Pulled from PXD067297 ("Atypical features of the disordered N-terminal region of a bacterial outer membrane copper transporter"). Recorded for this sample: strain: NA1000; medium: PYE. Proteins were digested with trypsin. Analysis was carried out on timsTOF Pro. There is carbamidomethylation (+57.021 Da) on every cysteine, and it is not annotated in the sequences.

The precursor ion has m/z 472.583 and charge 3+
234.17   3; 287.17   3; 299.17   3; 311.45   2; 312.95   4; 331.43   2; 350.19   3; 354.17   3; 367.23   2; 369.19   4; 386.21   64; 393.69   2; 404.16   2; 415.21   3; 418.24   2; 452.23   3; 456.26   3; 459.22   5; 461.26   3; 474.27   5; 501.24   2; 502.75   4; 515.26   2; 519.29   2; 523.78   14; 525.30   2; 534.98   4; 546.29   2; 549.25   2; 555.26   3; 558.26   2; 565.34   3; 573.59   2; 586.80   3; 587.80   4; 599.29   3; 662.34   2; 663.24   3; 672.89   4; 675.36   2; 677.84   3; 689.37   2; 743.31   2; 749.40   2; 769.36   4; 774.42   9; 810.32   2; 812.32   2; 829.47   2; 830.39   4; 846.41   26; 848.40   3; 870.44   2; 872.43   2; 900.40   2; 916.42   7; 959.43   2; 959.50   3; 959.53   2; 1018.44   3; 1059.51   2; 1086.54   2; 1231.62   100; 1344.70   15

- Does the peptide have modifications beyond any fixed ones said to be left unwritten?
  No, there is none to report.

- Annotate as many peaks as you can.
  386.21 y(3), 501.24 y(4), 393.69 y(6)^2, 523.78 y(8)^2, 587.80 y(9)^2, 1231.62 y(10), 1344.70 y(11), 369.19 y(3)-NH3, 769.36 y(6)-NH3, 916.42 y(7)-NH3, 515.26 y(8)-NH3^2, 299.17 LGQ internal

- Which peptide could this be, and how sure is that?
  #1 ALGQLFERDPNR (confidence 99%)

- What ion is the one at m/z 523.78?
  Ion: y(8)^2. m/z: 523.78. Corresponds to the last 8 residues (LFERDPNR), charge 2+.

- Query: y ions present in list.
  y3, y4, y6, y8, y9, y10 and y11.